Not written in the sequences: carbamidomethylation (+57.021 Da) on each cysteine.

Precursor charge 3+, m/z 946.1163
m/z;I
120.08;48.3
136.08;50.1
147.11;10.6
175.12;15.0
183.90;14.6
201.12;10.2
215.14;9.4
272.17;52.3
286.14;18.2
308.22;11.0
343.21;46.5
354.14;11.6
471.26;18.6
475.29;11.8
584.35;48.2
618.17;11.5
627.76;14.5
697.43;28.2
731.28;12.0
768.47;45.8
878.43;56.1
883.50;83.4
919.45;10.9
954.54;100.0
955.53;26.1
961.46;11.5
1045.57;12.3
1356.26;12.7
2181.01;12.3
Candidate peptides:
1) AVDLGM[Oxidation]NMITDVGCEM[Oxidation]IADALLQAPR, 0.40
2) AVDLGMNM[Oxidation]ITDVGCEM[Oxidation]IADALLQAPR, 0.35
3) AVDLGM[Oxidation]NM[Oxidation]ITDVGCEMIADALLQAPR, 0.10
The peaks do not settle the modification site.
Species: Trypanosoma brucei
Peak identities for the leading candidate: 175.12 -> y_1, 215.14 -> int(IT), 272.17 -> y_2, 286.14 -> b_3, 343.21 -> y_3, 471.26 -> y_4, 584.35 -> y_5, 697.43 -> y_6, 768.47 -> y_7, 883.50 -> y_8, 954.54 -> y_9, 961.46 -> b_9

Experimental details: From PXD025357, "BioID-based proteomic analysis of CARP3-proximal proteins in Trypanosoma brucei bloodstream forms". Sampled organism(s): Trypanosoma brucei. Sample conditions: material: cells; time: bloodstream form. The digest was prepared with trypsin. Acquisition was done on Q Exactive. Note that fragments of known charge are reported as if singly charged.